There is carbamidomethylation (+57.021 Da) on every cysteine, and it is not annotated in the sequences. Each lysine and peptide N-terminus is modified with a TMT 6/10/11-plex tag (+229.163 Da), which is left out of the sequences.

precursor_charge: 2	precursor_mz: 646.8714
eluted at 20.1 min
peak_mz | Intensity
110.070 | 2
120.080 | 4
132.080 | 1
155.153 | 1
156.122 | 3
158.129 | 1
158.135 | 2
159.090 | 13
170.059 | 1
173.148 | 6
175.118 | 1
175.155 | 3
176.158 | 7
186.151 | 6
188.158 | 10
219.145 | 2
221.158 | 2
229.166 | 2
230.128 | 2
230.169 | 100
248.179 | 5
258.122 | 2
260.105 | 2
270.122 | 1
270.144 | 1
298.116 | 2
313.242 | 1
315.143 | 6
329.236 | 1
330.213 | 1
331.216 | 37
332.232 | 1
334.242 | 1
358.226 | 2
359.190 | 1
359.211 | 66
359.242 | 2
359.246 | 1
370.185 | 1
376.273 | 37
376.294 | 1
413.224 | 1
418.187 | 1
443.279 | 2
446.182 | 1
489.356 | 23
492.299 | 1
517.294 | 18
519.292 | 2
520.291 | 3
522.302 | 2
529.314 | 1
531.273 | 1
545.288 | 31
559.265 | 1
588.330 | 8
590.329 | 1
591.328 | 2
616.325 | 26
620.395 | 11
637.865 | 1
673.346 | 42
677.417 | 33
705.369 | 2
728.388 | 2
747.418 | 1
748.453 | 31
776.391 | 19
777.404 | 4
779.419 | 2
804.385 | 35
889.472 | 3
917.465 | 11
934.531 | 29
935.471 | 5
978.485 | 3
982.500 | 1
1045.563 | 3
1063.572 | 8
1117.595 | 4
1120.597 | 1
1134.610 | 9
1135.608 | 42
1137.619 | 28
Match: EWAGMLK
Confidence: confident
Other possibilities: none
Modified residues: only the fixed ones | Elemental formula: C54[13C]8H99N11[15N]2O14S | Precursor mass error: -6.3 ppm | Order not shown by the fragments: none
Assigned peaks: 376.273 (y_1+); 489.356 (y_2+); 620.395 (y_3+); 677.417 (y_4+); 748.453 (y_5+); 934.531 (y_6+); 359.211 (b_1+); 545.288 (b_2+); 616.325 (b_3+); 673.346 (b_4+); 804.385 (b_5+); 917.465 (b_6+); 359.246 (y_1-NH3+); 331.216 (a_1+); 517.294 (a_2+); 588.330 (a_3+); 776.391 (a_5+); 889.472 (a_6+); 637.865 (parent-H2O++); 230.128 (internal WA-CO); 258.122 (internal WA); 260.105 (internal AGM); 315.143 (internal WAG); 446.182 (internal WAGM); 159.090 (Imm-W); 230.169 (cleaved tag)

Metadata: The protease used was trypsin. Fragmentation used: HCD.